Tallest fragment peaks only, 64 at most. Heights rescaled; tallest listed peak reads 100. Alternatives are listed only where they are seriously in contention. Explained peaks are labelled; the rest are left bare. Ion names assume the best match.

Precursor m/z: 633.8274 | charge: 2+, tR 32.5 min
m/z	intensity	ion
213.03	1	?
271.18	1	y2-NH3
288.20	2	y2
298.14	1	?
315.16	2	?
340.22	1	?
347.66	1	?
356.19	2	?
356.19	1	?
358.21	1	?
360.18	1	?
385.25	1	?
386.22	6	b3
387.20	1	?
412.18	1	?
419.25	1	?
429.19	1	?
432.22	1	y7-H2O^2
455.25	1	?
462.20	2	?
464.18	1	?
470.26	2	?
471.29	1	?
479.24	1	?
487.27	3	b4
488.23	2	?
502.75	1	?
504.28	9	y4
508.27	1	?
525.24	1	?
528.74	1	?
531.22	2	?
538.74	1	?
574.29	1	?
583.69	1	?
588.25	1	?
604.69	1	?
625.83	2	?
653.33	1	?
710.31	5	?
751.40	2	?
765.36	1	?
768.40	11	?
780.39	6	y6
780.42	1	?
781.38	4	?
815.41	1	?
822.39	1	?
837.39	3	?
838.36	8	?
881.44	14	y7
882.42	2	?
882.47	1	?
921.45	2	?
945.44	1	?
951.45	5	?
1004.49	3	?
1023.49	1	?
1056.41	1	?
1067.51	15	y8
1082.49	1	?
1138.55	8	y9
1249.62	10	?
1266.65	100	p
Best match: KAWTFESELR - 0.99
Modified residues: none; Chemical formula: C58H87N15O17; Calculated mass: 1265.6404 Da; Error: -0.1 ppm; Share of listed intensity explained: 60%; Neutral mass: 1265.640 Da; Order not fixed by the main ion series: F5-E6, S7-E8, L9-R10
Probably co-isolated: LAMIQDAYDAR/2 at m/z 633.81, with y6 710.31, y7 838.36, y8 951.45, y9 1082.49

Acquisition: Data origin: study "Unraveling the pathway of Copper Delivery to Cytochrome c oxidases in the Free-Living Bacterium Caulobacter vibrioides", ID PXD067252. Sample origin: Caulobacter vibrioides NA1000. Digestion enzyme: trypsin. Spectra were acquired on timsTOF Pro.